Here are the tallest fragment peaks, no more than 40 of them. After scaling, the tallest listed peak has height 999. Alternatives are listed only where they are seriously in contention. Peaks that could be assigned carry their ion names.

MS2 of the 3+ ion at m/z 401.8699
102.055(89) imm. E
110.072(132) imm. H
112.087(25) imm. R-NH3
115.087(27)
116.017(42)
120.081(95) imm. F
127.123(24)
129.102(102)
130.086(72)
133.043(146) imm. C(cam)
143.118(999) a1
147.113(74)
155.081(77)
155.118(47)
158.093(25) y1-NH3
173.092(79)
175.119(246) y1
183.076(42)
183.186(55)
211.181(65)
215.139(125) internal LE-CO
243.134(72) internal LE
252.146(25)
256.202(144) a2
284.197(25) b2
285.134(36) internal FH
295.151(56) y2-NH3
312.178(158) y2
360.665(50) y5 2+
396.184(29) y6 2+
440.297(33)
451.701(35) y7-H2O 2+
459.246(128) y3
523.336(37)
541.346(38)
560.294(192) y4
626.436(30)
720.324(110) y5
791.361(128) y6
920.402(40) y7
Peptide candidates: {"(+57.02)-LLEAC(+57.02)TFHR": "favoured"}
Measured neutral mass: 1202.588 Da

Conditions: organism=Equus caballus. The sample: material: synovial fluid; extract: native (no depletion). The sample was digested using trypsin. Instrument | Q Exactive.